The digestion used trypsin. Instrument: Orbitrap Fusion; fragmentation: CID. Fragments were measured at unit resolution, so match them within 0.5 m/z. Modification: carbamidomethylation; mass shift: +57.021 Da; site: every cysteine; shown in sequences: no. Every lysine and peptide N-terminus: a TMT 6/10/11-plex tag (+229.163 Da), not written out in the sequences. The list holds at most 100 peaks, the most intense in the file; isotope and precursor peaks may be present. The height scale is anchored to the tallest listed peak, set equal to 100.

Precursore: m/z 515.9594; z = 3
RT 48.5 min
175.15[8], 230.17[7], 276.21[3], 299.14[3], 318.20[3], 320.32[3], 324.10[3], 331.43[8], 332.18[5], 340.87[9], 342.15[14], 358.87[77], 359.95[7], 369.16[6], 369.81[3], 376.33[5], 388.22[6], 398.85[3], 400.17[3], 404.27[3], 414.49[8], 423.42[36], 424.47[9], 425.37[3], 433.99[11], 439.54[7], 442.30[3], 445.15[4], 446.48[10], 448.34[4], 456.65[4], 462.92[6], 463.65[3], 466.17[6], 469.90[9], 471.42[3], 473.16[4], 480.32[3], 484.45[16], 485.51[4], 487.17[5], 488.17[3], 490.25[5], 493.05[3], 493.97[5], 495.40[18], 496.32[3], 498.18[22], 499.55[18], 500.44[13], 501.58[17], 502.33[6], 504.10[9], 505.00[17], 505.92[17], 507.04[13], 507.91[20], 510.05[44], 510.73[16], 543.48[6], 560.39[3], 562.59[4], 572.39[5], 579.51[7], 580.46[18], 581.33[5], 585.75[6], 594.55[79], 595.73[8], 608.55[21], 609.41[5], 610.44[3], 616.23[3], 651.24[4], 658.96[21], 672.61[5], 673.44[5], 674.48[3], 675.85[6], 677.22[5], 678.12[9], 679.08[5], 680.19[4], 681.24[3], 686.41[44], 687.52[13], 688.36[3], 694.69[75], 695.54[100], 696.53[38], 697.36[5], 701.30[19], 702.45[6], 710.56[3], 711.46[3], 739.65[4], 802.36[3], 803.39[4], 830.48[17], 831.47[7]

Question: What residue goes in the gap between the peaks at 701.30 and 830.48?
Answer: A difference of 129.18 is observed; it matches glutamate (E), residue mass 129.04.

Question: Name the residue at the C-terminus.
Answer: Residue: arginine (R).

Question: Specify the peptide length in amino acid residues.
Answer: 10 residues.

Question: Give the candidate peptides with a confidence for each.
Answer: TGPSEEKPSR [almost certain, 98%]

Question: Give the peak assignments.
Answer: y1 at 175.15, y3-17 or b5-18(2+) at 342.15, y4(2+) or y3 at 358.87, b2 at 388.22, y5(2+) at 423.42, parent-18(3+) at 510.05, b4 at 572.39, b7(2+) at 594.55, y9(2+) at 608.55, b9(2+) at 686.41, b5 at 701.30, b5 13C at 702.45, b6 at 830.48, b6 13C at 831.47

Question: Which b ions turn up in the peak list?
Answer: b2, b4, b5, b6, b7 and b9.

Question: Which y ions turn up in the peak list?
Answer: y1, y5 and y9.